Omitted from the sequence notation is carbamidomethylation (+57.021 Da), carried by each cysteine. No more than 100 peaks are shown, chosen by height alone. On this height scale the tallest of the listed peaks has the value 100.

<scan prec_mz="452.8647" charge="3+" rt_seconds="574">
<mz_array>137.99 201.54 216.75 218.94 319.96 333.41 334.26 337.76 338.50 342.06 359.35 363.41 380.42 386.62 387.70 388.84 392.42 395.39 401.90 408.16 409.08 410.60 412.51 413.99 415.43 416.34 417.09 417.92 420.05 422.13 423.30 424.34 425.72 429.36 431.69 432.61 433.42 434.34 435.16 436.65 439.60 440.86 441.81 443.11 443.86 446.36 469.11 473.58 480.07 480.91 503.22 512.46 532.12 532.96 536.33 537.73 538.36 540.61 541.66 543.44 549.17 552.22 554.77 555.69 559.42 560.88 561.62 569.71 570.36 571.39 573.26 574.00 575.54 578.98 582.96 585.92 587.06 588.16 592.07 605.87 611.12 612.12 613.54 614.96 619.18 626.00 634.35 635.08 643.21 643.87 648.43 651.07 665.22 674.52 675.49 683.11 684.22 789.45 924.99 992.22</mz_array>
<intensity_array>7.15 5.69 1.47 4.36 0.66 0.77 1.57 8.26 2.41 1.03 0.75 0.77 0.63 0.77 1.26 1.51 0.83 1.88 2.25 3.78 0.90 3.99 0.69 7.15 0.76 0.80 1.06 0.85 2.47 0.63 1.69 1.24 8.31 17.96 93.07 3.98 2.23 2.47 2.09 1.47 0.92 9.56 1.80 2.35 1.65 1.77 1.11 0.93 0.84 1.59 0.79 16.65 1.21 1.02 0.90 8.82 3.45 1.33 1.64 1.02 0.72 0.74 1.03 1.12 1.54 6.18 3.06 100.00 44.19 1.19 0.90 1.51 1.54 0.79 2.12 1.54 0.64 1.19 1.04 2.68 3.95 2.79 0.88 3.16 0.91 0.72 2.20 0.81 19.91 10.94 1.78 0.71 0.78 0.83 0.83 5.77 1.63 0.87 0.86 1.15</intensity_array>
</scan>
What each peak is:
  218.94 b2
  337.76 y5^2+
  429.36 y10^3+
  512.46 y8^2+
  569.71 y9^2+
  605.87 b10^2+
  634.35 y10-18^2+
  643.21 y10^2+
  683.11 b6
  684.22 b6 isotope
Hits:
1) AM[Oxidation]DSM[Oxidation]DLEREK [firm, 99%]
Elemental formula: C52H89N15O23S2 | Error: +1.9 ppm | Cleavages seen: 5 of 10 | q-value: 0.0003 | Organism: Akkermansia muciniphila | Neutral mass: 1355.572 Da

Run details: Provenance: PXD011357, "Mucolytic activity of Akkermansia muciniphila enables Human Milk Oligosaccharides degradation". Species: Akkermansia muciniphila ATCC BAA-835. Cell pellets lysed in SDS/DTT buffer by sonication; 40 µg protein run on a Bis-Tris gel, each lane cut into 3 slices, in-gel trypsin digestion; nLC-MS/MS on LTQ-Orbitrap XL, MaxQuant label-free quantification. The proteins underwent trypsin digestion. Fragmented by CID. Fragment tolerance: 0.5 m/z.